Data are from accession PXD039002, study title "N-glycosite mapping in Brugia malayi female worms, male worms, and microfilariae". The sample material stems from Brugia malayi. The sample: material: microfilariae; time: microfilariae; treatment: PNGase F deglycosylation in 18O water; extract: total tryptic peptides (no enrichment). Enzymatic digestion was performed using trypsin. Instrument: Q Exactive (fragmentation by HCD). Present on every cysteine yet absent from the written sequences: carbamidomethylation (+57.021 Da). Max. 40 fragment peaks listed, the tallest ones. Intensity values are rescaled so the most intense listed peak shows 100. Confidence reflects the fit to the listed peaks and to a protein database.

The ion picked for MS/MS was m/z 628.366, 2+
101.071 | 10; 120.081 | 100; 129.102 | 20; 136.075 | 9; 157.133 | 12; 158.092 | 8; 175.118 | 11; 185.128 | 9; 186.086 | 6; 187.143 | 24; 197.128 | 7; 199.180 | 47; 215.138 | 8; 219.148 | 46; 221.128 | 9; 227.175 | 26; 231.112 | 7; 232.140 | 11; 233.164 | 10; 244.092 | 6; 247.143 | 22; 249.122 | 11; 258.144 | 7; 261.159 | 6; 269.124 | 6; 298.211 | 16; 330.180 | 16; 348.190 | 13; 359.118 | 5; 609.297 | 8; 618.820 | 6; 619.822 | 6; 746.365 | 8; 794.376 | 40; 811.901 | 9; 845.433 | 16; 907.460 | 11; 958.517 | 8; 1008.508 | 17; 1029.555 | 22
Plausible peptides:
1. LIAIVDDQLQK, probability 90%
Formula: C56H98N14O18
Explained intensity: 29%
Bond coverage: 4 of 10
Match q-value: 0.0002
Protein's organism: Brugia malayi
Neutral mass: 1254.717 Da
Stretches of unproven order: D6-K11
Peaks accounted for:
746.37	y6
845.43	y7
958.52	y8
1029.56	y9
227.18	b2
298.21	b3
129.10	y1-H2O
258.14	y2-NH3
199.18	a2
359.12	DDQ internal
101.07	Imm-Q
Probable co-eluting peptide: VFTIGQTFEGR [z=2] - y1 175.12, y2 232.14, b2 247.14, b3 348.19, y5 609.30, y7 794.38, y8 907.46, y9 1008.51